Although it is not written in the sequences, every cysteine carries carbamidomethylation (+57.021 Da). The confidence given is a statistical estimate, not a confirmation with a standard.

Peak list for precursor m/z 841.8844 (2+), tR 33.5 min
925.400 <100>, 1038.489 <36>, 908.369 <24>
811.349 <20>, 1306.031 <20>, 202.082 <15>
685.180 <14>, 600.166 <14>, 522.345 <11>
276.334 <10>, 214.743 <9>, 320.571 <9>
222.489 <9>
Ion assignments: y7 811.349, y8 +N 925.400, y9 +I 1038.489, b2 +NS 202.082, y8-NH3 908.369
Likeliest peptide: NSEGSGLINTGYNNDK (very likely, 90%)
Calculated mass: 1681.7544 Da
Precursor error: -0.1 ppm
Explained intensity: 67%
Backbone bonds with an ion: 4 of 15
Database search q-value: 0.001
Order not fixed by the main ion series: N1-S2, E3-L7, T10-K16

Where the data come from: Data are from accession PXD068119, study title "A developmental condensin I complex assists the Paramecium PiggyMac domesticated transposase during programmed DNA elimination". Organism of origin: Paramecium tetraurelia. The digest was prepared with trypsin. The measurements were made on timsTOF Pro 2.